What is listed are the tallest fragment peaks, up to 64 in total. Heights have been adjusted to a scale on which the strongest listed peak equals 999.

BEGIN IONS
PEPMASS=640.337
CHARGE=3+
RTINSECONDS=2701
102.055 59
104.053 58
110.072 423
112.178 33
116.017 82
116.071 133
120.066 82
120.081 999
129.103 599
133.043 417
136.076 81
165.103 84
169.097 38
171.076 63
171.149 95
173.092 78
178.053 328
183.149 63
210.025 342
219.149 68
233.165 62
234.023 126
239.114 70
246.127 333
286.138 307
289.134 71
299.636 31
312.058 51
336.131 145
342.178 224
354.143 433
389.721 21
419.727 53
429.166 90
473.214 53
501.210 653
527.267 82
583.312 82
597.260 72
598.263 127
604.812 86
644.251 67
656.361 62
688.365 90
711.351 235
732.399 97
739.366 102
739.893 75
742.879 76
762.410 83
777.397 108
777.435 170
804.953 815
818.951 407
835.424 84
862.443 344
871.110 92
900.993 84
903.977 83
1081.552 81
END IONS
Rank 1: HTDLSGKVFVFPRESVT
P(correct): 90%
PTMs: none; Molecular formula: C87H135N23O26; Intensity explained: 25%; Backbone bonds with an ion: 7 of 16; Protein: Serum amyloid P-component (APCS, P02743); Residues: 20-36; Neutral mass: 1917.989 Da; Residues whose order the peaks leave open: H1-T2, L4-K7, F9-V10, P12-V16
Peak identities: 102.055 [y1-H2O], 110.072 [imm. H], 120.066 [y1], 120.081 [imm. F], 239.114 [b2], 336.131 [b3-H2O], 354.143 [b3], 419.727 [b8^2], 688.365 [y6], 739.366 [b7], 835.424 [y7], 1081.552 [y9]

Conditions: Sample origin: Homo sapiens. Conditions of this sample: material: blood plasma; extract: acetonitrile precipitation and HLB solid-phase extraction (peptides). No digest: the peptides were measured without adding a protease. The mass spectrometer used for acquisition was Q Exactive.